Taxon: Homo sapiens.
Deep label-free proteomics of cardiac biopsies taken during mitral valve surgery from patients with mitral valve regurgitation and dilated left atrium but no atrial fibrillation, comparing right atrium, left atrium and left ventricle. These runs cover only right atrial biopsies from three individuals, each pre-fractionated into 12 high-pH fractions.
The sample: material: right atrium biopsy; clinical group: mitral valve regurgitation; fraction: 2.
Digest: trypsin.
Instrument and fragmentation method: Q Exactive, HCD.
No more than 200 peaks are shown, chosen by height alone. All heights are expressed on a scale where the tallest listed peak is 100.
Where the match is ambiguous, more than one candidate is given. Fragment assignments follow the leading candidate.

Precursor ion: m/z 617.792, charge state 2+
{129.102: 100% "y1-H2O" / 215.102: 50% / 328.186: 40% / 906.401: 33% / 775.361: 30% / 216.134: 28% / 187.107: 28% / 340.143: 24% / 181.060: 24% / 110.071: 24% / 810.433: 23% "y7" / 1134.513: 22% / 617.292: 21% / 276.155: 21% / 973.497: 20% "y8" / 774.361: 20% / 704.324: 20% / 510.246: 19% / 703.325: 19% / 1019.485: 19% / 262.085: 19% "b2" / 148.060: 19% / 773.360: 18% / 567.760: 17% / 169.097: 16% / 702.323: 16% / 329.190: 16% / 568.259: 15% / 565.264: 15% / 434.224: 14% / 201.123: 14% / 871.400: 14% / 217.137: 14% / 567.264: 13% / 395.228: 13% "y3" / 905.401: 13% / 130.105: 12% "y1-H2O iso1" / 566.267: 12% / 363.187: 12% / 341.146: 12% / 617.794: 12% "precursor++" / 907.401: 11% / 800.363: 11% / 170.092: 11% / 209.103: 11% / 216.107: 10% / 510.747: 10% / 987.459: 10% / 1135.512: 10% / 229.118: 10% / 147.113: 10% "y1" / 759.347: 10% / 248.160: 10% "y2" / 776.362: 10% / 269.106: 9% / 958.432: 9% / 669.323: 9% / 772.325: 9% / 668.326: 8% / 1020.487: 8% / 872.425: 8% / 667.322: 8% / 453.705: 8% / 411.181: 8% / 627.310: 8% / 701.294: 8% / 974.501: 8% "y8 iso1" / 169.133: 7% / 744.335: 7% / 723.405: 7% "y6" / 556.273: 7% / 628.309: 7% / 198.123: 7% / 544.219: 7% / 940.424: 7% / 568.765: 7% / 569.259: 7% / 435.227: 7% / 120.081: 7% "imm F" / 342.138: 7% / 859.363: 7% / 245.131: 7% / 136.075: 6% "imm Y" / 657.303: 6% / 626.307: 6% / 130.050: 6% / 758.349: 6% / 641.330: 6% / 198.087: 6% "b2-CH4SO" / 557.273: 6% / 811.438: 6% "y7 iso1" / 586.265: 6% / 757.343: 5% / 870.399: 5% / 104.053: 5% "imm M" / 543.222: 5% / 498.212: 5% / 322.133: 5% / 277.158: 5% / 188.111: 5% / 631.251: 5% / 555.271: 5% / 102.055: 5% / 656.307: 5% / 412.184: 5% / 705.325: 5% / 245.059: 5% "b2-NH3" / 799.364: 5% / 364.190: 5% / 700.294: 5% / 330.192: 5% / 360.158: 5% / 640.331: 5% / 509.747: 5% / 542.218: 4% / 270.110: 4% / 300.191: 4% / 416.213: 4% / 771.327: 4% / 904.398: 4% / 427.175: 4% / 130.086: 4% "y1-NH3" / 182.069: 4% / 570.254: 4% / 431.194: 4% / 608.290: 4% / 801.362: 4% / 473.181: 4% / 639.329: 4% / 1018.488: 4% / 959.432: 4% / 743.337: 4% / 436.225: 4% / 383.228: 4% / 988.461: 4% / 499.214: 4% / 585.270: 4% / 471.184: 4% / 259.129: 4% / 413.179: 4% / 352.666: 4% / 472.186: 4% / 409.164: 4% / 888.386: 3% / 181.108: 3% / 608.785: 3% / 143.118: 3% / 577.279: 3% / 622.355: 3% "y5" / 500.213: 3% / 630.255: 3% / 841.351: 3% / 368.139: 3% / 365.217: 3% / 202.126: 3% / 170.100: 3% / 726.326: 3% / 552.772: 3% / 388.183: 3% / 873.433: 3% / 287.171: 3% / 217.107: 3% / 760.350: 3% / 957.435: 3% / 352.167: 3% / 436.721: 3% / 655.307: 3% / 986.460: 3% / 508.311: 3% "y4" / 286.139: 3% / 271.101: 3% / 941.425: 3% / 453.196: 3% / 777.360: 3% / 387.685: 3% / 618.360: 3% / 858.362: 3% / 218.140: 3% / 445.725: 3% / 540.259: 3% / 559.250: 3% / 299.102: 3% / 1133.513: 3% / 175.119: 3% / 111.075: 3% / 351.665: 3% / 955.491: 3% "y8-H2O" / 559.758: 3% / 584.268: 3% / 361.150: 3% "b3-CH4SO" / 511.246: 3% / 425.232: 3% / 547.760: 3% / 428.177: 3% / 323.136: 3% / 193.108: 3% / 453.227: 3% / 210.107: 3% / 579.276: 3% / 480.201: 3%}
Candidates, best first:
- NM[Oxidation]YSTNIFTK - 90%
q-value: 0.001 | Protein match: Arylsulfatase B (ARSB, P15848) | Organism: Homo sapiens | Precursor neutral mass: 1233.569 Da | Order not fixed by the main ion series: N1-M2